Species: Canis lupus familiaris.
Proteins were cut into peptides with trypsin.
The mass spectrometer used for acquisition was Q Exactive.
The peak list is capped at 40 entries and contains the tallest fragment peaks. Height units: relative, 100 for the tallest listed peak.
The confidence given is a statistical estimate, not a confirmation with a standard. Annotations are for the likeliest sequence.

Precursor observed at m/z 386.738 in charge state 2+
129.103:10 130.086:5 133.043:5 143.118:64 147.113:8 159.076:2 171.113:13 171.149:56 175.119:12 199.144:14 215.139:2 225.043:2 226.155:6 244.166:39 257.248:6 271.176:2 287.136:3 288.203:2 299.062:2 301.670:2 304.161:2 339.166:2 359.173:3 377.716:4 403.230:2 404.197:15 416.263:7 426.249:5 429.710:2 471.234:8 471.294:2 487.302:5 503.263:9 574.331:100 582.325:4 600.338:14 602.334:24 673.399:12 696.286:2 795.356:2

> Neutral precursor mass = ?
Multiplying (m/z − 1.00728) by 2 gives a neutral mass of 771.461 Da.

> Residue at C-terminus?
Arginine (R).

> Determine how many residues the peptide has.
The peptide is 7 residues long.

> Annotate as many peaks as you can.
175.119 [y1 +R], 288.203 [y2 +I], 416.263 [y3 +Q], 487.302 [y4 +A], 574.331 [y5 +S], 673.399 [y6 +V], 199.144 [b2 +VV], 271.176 [y2-NH3], 171.149 [a2], 159.076 [SA internal], 287.136 [SAQ internal]

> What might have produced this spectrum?
VVSAQIR [very strong]

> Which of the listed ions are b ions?
b2.

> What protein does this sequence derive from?
C-1-tetrahydrofolate synthase, cytoplasmic (MTHFD1, A0A8C0QQP0), residues 11 to 17.

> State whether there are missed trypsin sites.
Zero missed sites.

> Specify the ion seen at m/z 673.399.
The identity of the m/z 673.399 peak is y6: the last 6 residues (VSAQIR), charge 1+.